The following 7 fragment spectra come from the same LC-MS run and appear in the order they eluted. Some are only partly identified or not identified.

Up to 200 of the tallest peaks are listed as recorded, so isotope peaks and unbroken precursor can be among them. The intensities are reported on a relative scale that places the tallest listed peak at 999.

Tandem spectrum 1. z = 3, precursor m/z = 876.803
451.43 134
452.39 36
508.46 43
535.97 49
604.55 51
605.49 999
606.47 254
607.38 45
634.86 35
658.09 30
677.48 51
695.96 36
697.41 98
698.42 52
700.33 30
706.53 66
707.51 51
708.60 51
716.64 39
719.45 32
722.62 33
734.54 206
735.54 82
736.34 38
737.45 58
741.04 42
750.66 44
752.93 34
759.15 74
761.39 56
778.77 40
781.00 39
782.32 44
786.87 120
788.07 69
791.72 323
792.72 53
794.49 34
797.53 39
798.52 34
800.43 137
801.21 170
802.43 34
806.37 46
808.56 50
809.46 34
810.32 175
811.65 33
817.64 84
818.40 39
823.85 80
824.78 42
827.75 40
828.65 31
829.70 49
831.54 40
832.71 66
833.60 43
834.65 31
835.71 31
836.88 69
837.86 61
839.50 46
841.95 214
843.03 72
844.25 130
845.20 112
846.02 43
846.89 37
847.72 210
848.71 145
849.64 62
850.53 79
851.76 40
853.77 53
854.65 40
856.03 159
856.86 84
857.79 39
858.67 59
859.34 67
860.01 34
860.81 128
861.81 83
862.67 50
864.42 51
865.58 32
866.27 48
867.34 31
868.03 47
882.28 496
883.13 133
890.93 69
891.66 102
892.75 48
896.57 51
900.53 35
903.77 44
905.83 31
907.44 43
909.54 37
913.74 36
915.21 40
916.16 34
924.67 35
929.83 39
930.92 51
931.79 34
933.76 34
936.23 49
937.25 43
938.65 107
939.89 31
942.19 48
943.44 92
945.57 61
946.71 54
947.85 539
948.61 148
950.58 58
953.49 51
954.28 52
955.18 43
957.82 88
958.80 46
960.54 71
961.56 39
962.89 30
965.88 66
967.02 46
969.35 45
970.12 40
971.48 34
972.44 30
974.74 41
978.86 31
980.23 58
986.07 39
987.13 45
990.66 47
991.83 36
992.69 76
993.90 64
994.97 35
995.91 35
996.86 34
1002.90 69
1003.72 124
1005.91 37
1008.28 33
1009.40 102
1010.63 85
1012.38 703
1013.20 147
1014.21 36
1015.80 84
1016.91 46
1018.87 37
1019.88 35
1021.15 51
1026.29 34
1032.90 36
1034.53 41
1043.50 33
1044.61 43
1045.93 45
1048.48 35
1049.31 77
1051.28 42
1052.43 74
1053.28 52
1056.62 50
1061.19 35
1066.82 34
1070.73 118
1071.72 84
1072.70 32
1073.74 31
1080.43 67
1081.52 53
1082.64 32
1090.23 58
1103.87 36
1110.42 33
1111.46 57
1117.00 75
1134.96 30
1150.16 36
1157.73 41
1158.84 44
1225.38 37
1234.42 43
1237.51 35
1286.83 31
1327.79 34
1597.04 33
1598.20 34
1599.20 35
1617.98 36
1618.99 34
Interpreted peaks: 451.43 (y1); 452.39 (y1 iso1); 508.46 (y2); 605.49 (y3); 606.47 (y3 iso1); 697.41 (b3); 698.42 (b3 iso1); 734.54 (y4); 735.54 (y4 iso1); 794.49 (b4); 800.43 (b11-H2O^2); 847.72 (y5); 848.71 (y5 iso1); 882.28 (b12-H2O^2); 938.65 (b13-H2O^2); 947.85 (b13^2); 1010.63 (y6); 1012.38 (b14^2); 1070.73 (b6); 1071.72 (b6 iso1); 1157.73 (b7); 1286.83 (b8); 1617.98 (b11); 1618.99 (b11 iso1)
Proposed peptide: (+304.21)-YQTPYLSEETTYLEPGK(+304.21) via the M+1 peak
How sure: 0.99
Bonds covered: 11 of 16 | Organism: Homo sapiens | Observed mass: 2627.387 Da (M+1 peak) | Residues whose order the peaks leave open: Y1-T3, Y5-L6, E9-T11

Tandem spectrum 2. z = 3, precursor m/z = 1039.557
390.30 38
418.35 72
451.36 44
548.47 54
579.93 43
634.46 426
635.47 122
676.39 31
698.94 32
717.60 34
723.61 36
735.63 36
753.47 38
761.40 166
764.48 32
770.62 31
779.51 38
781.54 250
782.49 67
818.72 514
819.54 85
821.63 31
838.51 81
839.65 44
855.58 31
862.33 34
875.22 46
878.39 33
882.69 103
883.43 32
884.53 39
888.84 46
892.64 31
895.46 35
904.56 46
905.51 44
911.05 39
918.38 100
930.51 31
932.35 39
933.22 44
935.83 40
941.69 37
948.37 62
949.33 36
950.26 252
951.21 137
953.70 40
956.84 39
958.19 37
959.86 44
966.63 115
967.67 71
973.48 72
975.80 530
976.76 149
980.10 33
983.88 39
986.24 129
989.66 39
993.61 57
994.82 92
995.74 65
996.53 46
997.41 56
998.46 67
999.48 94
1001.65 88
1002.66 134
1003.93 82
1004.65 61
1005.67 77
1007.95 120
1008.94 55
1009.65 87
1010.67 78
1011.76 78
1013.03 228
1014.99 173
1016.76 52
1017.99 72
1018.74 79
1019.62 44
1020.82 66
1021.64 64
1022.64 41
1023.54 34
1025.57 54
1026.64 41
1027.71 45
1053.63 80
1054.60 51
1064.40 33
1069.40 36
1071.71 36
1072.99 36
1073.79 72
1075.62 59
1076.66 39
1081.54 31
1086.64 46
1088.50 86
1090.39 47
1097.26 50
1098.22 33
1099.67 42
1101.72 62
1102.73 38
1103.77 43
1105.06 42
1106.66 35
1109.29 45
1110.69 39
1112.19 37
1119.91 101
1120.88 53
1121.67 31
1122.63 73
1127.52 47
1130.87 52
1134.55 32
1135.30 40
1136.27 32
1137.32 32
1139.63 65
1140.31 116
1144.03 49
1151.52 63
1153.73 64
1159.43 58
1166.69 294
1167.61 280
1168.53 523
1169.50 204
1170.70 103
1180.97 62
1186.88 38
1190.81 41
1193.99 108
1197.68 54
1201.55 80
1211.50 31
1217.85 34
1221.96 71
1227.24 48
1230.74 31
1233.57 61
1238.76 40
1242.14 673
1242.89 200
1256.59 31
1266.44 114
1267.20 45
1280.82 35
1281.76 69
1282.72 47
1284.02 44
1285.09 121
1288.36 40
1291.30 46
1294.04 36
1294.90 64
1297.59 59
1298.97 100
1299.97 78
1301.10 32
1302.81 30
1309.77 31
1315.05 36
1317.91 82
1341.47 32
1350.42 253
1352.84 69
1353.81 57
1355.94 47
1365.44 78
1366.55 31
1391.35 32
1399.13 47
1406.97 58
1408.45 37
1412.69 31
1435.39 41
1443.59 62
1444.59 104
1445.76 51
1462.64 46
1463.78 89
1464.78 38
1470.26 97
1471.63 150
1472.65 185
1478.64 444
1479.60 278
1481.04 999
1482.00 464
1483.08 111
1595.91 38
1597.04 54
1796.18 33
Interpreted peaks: 418.35 (b1); 634.46 (b3); 635.47 (b3 iso1); 761.40 (b8^2); 781.54 (b4); 782.49 (b4 iso1); 818.72 (b9^2); 838.51 (y6); 839.65 (y6 iso1); 882.69 (b10^2); 918.38 (b11^2); 966.63 (y7); 967.67 (y7 iso1); 975.80 (b12^2); 1014.99 (y14^2); 1119.91 (y16^2); 1166.69 (y9); 1168.53 (y17^2); 1281.76 (y10); 1282.72 (y10 iso1); 1463.78 (y12-NH3); 1464.78 (y12-NH3 iso1); 1471.63 (b20^2); 1595.91 (y13)
Proposed peptide: (+304.21)-LTDFPPIK(+304.21)DQADEAQYC(+57.02)QLVR via the M+1 peak
How sure: 0.65
Alternative assignments: (+304.21)-LTDFPPIK(+304.21)DQADEAQ(+0.98)YC(+57.02)QLVR 0.15; (+304.21)-LTDFPPIK(+304.21)DQ(+0.98)ADEAQYC(+57.02)QLVR 0.15; (+304.21)-LTDFPPIK(+304.21)DQADEAQYC(+57.02)Q(+0.98)LVR 0.05
Deamidation and a 13C precursor both add about 1 Da.
Organism: Homo sapiens | Observed mass: 3115.649 Da (M+1 peak)

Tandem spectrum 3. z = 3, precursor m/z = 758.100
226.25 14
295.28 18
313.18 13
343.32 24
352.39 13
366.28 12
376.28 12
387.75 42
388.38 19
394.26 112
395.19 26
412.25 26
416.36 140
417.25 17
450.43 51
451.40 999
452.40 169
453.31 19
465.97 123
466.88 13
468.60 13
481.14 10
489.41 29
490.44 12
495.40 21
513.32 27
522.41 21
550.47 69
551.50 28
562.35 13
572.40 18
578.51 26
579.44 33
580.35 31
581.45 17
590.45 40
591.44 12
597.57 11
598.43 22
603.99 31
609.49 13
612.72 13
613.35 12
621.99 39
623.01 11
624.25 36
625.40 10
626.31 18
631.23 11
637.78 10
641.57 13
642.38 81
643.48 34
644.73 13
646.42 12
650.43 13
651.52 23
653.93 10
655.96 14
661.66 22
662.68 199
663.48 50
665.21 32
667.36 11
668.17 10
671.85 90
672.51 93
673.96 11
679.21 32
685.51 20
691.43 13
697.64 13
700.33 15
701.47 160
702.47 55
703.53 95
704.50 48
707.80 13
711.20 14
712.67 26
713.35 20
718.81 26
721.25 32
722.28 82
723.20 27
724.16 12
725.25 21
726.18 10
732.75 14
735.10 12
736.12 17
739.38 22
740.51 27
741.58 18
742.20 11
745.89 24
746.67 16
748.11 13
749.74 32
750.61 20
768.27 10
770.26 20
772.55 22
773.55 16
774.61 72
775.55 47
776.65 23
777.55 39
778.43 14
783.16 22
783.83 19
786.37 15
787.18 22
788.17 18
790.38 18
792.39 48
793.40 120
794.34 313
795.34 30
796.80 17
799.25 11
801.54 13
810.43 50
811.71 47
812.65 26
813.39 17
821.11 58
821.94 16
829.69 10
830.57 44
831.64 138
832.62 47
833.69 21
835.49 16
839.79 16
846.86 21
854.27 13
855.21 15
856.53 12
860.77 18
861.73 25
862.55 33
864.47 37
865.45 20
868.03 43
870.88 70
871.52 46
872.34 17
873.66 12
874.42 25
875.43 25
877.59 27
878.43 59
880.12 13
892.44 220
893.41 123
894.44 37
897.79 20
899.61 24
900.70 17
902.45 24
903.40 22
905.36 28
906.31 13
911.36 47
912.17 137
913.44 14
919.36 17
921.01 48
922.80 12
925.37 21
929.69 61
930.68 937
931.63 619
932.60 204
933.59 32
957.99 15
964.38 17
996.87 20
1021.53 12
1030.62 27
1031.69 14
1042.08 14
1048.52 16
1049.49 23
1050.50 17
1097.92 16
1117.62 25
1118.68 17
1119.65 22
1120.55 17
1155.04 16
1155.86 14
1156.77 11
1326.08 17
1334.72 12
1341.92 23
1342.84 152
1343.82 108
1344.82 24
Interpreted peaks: 451.40 (y1); 452.40 (y1 iso1); 465.97 (b7^2); 489.41 (b2); 490.44 (b2 iso1); 550.47 (y2); 551.50 (y2 iso1); 590.45 (b3); 591.44 (b3 iso1); 662.68 (b11-H2O^2); 671.85 (y9^2 or b11^2); 701.47 (y3); 702.47 (y3 iso1); 703.53 (b4); 704.50 (b4 iso1); 722.28 (b12^2); 774.61 (b5); 775.55 (b5 iso1); 830.57 (y4); 831.64 (b6); 832.62 (b6 iso1); 892.44 (y14^2); 930.68 (b7); 1030.62 (y6); 1031.69 (y6 iso1); 1117.62 (y7); 1118.68 (y7 iso1); 1341.92 (b11); 1342.84 (y9); 1343.82 (y9 iso1)
Proposed peptide: (+304.21)-AITIAGVPQSVTEC(+47.98)VK(+304.21)
How sure: 0.90
Bonds covered: 13 of 15 | Organism: Homo sapiens | Observed mass: 2271.278 Da | Residues whose order the peaks leave open: A1-I2, P8-Q9

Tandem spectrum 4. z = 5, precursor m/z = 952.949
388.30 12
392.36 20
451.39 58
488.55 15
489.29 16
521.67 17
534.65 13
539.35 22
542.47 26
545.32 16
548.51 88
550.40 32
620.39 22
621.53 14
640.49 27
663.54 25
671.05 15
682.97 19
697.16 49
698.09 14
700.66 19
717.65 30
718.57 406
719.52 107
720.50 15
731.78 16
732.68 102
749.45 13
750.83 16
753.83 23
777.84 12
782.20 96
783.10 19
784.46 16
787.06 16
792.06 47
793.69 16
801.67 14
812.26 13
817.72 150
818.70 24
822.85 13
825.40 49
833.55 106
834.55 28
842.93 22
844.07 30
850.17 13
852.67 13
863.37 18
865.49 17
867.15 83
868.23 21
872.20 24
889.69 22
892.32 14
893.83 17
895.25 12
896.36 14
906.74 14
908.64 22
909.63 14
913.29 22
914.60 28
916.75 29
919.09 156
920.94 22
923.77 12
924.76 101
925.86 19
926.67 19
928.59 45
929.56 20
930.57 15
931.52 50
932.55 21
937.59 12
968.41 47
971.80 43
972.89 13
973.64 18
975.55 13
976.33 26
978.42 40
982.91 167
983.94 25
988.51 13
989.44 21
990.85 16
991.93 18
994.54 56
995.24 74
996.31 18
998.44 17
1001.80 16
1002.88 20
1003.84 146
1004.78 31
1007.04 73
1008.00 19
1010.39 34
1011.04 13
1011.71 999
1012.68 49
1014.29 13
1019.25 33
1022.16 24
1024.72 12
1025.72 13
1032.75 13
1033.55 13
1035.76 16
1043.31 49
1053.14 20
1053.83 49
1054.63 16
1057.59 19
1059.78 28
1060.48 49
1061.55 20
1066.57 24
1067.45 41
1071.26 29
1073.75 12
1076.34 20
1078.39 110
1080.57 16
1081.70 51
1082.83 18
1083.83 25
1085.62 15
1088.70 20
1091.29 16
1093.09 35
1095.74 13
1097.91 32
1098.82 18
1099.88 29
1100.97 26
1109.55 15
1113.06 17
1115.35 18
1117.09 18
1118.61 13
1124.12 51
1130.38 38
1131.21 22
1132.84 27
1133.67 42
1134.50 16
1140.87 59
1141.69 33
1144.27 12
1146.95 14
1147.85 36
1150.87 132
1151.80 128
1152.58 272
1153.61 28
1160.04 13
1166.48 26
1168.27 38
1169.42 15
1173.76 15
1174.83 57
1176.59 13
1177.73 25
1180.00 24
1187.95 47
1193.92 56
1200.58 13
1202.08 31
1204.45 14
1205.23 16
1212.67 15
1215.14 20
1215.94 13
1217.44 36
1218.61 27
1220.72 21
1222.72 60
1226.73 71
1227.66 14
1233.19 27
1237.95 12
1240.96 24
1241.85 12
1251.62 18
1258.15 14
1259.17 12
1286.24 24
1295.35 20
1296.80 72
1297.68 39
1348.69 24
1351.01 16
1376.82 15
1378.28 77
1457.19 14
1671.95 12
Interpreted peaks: 451.39 (y1); 548.51 (b5^2 or a3); 550.40 (y2); 663.54 (b4); 718.57 (y4); 719.52 (y4 iso1); 732.68 (b9^2); 782.20 (b10^2); 817.72 (b11^2); 833.55 (y5); 834.55 (y5 iso1); 867.15 (b12^2); 919.09 (y20^3); 924.76 (b13^2); 928.59 (y6-H2O); 929.56 (y6-H2O iso1); 1003.84 (b15^2); 1083.83 (y7)
Proposed peptide: (+304.21)-SPSSK(+304.21)PSLAVAVDSAPEVAVK(+304.21)EDLETGVHLDPAVK(+304.21) via the M+1 peak
How sure: 0.99
Bonds covered: 12 of 34 | Organism: Homo sapiens | Observed mass: 4759.709 Da (M+1 peak) | Residues whose order the peaks leave open: S1-S4, K5-A9, S14-A15, P16-V28, H29-L30, P32-A33

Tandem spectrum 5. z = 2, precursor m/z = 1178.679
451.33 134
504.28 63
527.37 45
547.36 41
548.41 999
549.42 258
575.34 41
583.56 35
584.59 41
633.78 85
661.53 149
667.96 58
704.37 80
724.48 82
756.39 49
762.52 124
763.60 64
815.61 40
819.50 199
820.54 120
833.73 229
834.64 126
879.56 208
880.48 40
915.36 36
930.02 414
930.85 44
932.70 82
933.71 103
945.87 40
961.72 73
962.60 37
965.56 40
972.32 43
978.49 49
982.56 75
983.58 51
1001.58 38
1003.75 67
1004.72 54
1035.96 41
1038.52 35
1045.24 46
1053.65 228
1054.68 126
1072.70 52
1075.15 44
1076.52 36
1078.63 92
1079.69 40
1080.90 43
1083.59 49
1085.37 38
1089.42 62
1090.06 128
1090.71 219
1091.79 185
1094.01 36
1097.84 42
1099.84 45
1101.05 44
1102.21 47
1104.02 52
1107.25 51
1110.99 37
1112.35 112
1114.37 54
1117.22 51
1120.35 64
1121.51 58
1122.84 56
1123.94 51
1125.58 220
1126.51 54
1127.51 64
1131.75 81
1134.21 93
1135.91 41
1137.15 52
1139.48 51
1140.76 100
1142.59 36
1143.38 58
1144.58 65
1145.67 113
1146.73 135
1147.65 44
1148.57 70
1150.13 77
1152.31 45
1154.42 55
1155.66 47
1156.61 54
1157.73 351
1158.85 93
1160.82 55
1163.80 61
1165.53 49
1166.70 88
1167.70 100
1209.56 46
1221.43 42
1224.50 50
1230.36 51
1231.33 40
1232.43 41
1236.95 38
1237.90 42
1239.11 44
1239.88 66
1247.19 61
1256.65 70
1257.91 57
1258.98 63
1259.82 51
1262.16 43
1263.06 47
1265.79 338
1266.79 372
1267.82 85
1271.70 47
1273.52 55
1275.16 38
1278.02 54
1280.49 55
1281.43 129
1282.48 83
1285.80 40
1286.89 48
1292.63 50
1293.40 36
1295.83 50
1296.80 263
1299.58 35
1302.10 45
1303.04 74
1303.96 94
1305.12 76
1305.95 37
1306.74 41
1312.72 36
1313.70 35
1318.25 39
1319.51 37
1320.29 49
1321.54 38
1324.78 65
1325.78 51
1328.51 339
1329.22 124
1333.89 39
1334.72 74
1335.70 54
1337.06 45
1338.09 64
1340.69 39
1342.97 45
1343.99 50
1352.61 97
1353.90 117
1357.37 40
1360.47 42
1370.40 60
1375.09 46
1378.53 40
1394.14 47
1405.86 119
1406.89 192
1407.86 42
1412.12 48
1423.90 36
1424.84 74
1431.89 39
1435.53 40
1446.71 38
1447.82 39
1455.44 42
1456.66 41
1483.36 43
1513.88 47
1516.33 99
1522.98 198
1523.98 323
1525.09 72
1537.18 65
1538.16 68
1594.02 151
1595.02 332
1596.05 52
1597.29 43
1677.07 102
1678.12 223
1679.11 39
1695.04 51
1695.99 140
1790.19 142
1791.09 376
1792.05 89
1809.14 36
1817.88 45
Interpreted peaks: 451.33 (y1); 547.36 (a3); 548.41 (y2); 549.42 (y2 iso1); 661.53 (y3); 762.52 (y4); 763.60 (y4 iso1); 819.50 (b5); 820.54 (b5 iso1); 833.73 (y5); 834.64 (y5 iso1); 932.70 (y6); 965.56 (b6-NH3); 982.56 (b6); 983.58 (b6 iso1); 1003.75 (y7); 1004.72 (y7 iso1); 1053.65 (b7); 1054.68 (b7 iso1); 1090.71 (y8); 1091.79 (y8 iso1); 1166.70 (b8); 1265.79 (b9); 1405.86 (b11-H2O); 1406.89 (b11-NH3); 1407.86 (b11-NH3 iso1); 1423.90 (b11); 1522.98 (b12); 1594.02 (b13); 1677.07 (b14-H2O); 1678.12 (b14-NH3); 1679.11 (b14-NH3 iso1); 1695.04 (b14); 1790.19 (b15-H2O); 1791.09 (b15-NH3); 1792.05 (b15-NH3 iso1)
Proposed peptide: (+304.21)-AQAEDYALVSAVATLPK(+304.21) via the M+1 peak
How sure: 0.99
Bonds covered: 12 of 16 | Organism: Homo sapiens | Observed mass: 2355.343 Da (M+1 peak) | Residues whose order the peaks leave open: A1-D5

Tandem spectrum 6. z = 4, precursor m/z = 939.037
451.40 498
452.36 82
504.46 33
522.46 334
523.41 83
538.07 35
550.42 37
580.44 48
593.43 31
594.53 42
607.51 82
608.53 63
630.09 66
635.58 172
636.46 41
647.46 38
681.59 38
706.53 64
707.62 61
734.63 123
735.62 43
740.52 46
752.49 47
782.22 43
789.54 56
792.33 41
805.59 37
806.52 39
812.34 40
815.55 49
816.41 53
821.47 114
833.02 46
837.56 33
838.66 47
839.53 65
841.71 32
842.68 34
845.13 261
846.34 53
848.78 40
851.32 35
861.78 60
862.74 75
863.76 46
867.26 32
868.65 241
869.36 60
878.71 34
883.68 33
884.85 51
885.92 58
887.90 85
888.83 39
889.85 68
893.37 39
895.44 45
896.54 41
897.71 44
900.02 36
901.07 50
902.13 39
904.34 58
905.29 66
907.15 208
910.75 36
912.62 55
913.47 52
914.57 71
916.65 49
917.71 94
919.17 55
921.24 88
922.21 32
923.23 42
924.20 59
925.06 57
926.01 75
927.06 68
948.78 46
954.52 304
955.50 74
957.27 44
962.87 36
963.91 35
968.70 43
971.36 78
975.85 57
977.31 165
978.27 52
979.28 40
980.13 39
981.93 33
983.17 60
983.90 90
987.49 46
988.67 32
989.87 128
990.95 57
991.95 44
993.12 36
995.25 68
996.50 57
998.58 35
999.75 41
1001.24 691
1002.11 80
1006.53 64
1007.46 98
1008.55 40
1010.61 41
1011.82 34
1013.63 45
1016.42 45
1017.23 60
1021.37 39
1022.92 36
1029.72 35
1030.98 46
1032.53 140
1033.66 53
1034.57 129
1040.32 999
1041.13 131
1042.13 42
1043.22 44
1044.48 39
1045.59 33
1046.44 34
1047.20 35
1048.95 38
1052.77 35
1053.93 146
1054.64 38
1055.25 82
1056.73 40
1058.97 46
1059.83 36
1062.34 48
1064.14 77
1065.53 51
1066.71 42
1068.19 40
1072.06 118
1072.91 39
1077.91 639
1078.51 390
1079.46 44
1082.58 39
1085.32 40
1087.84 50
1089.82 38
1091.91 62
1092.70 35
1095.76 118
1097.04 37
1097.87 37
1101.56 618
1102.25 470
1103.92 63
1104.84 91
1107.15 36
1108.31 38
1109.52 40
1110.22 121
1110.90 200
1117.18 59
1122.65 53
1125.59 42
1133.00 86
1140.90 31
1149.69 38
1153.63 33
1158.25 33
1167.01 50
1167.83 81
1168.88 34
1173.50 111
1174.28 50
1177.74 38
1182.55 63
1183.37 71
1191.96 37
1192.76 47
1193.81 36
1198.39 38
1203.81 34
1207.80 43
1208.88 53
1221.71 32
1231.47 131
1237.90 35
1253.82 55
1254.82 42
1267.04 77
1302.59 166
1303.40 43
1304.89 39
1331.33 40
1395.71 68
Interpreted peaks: 451.40 (y1); 452.36 (y1 iso1); 522.46 (y2); 523.41 (y2 iso1); 635.58 (y3); 636.46 (y3 iso1); 734.63 (y4); 735.62 (y4 iso1); 805.59 (y5); 989.87 (b13^2); 1053.93 (b14^2); 1110.22 (b15^2); 1231.47 (b17^2); 1302.59 (b19^2)
Proposed peptide: (+304.21)-QAQILASEAEK(+304.21)AEQINQAAGEASAVLAK(+304.21) via the M+1 peak
How sure: 0.95
Bonds covered: 10 of 27 | Organism: Homo sapiens | Observed mass: 3752.119 Da (M+1 peak) | Residues whose order the peaks leave open: Q1-E13, N16-Q17, G20-S23

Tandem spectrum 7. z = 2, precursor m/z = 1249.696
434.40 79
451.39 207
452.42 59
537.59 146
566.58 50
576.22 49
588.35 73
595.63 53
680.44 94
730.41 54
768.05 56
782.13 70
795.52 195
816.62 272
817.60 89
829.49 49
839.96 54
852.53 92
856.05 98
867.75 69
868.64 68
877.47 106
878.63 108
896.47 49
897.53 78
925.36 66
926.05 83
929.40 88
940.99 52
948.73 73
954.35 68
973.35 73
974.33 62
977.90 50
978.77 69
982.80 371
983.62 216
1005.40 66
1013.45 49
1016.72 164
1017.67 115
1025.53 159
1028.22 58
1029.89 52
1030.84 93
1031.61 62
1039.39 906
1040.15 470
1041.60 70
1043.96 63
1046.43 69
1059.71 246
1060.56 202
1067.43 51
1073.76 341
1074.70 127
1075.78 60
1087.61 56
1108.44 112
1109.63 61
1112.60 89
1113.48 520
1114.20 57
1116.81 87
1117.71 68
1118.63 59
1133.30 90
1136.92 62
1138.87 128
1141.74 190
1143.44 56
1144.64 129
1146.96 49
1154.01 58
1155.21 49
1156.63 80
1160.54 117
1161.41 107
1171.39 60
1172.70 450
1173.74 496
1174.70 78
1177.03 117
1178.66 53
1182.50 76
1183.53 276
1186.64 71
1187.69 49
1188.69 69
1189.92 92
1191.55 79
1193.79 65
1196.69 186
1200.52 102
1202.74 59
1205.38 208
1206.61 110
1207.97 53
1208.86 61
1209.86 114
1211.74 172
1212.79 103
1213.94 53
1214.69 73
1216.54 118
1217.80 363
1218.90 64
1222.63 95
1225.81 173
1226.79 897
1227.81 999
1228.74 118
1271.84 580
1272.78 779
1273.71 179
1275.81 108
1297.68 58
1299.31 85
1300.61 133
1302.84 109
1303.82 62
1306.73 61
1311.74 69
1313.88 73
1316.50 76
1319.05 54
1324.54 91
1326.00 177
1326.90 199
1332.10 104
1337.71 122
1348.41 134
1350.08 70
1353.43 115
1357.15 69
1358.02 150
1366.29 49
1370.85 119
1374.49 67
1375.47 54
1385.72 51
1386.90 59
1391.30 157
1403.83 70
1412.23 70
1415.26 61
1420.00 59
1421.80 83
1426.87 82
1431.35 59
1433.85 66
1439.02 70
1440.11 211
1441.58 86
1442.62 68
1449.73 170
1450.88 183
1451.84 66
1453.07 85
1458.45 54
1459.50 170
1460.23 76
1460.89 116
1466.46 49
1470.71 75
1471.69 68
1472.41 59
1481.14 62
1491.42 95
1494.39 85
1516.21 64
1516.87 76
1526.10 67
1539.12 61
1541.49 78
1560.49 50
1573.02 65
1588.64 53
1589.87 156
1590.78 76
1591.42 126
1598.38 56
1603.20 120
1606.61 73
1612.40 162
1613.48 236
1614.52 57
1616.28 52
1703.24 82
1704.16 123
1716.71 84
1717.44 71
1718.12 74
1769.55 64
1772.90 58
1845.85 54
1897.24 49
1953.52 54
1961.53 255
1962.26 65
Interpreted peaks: 451.39 (y1); 452.42 (y1 iso1); 566.58 (y2); 680.44 (b3); 795.52 (b4); 816.62 (y4); 817.60 (y4 iso1); 878.63 (b5-H2O); 896.47 (b5); 1016.72 (y6); 1017.67 (y6 iso1); 1041.60 (b6-H2O); 1059.71 (b6); 1060.56 (b6 iso1); 1144.64 (a7); 1172.70 (b7); 1208.86 (y8-H2O); 1226.79 (y8); 1271.84 (b8); 1326.00 (y9); 1439.02 (y10)
Proposed peptide: (+304.21)-EVFDTYLVPISISYDK(+304.21) via the M+1 peak
How sure: 0.99
Bonds covered: 10 of 15 | Organism: Homo sapiens | Observed mass: 2497.377 Da (M+1 peak) | Residues whose order the peaks leave open: E1-F3, P9-I10, S11-I12, S13-Y14

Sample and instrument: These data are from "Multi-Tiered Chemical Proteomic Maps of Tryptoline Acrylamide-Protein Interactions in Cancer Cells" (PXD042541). The sample was sourced from Homo sapiens. Sample details: strain: Ramos; material: cells. Proteins were subjected to digestion with trypsin. Ions fragmented via CID. Low-resolution MS/MS; allow 0.5 m/z on fragment masses.